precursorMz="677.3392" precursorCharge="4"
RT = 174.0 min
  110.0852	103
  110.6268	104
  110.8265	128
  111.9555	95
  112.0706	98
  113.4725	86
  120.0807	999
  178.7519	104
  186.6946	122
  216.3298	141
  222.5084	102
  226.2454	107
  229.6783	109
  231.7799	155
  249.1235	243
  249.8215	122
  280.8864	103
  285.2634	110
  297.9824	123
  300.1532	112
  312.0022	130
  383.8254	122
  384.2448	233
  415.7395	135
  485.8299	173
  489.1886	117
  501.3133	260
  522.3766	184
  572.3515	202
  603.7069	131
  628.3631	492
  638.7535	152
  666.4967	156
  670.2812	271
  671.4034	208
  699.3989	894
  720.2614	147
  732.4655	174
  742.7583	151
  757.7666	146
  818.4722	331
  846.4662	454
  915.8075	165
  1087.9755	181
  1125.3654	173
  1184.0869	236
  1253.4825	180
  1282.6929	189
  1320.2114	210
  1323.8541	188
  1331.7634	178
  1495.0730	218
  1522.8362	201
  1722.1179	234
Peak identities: 120.0807: immonium F; 699.3989: b5; 628.3631: b4; 846.4662: b6; 818.4722: a6; 670.2812: internal-PRDADD; 501.3133: y4; 384.2448: b2; 671.4034: a5; 572.3515: y5
ID: (tmt)-GPPFAFVEFEDPRDADDAVVQR
Probability: 90%
Lower-ranked matches: none close
Mods: a TMT 6/10/11-plex tag on the N-terminus | Formula: C119[13C]4H181N30[15N]O38 | Monoisotopic mass: 2705.3288 Da | Bonds covered: 6 of 21 | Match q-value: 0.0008 | Stretches of unproven order: G1-P2, P3-F4, V7-D17, V19-R22

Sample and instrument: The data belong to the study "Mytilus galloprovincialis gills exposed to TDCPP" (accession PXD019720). Organism: Mytilus galloprovincialis. Conditions of this sample: run type: fraction series; material: gills; mixed conditions: control, solvent control (acetone) and TDCPP 10 µg/L at 7 and 28 days; extract: high pH reversed-phase peptide fraction; fraction: fraction 4. The peptides result from digestion with trypsin. Instrument of acquisition: LTQ Orbitrap Elite.